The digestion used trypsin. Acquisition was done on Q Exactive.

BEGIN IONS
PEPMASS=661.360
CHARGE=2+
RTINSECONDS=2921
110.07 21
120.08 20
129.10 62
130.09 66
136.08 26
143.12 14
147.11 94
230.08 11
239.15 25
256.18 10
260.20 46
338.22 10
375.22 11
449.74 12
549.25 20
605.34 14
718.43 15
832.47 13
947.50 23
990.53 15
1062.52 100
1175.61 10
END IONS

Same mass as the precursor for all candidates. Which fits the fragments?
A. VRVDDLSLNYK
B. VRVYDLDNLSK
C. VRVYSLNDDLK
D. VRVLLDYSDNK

C

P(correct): 99%
Peak labels: y1-H2O+ = 129.10, y1-NH3+ = 130.09, imm(Y) = 136.08, y1+ = 147.11, internal ND = 230.08, b2-NH3+ = 239.15, b2+ = 256.18, y2+ = 260.20, b3-NH3+ = 338.22, y3+ = 375.22, b5+ = 605.34, b6+ = 718.43, b7+ = 832.47, b8+ = 947.50, b9+ = 1062.52, b10+ = 1175.61